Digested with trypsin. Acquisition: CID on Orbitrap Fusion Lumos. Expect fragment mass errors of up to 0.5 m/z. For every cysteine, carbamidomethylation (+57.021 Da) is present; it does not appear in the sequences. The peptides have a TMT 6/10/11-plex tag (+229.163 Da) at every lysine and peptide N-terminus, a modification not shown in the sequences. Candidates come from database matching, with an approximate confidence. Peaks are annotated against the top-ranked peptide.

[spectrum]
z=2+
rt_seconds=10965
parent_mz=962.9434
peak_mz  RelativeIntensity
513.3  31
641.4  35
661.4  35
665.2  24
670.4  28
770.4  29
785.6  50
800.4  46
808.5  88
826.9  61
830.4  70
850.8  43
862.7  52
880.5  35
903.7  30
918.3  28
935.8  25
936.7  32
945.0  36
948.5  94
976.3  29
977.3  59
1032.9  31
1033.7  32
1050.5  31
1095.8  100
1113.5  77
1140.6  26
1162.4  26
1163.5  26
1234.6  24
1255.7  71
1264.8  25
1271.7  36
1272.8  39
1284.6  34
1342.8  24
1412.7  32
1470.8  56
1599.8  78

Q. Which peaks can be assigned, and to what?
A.
670.4,y5
830.4,y6
977.3,y7
1140.6,y8
1284.6,y10
1412.7,y11
513.3,b3
641.4,b4
785.6,b6
948.5,b7
1095.8,b8
1255.7,b9
1342.8,b10
1470.8,b11
1599.8,b12

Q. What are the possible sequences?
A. LGIQGSYFCSQECF [high, 99%]

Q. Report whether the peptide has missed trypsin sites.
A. Count: 0.

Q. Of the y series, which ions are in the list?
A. y5, y6, y7, y8, y10 and y11.

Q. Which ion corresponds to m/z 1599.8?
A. m/z 1599.8 represents b12, namely the first 12 residues (LGIQGSYFCSQE), charge 1+.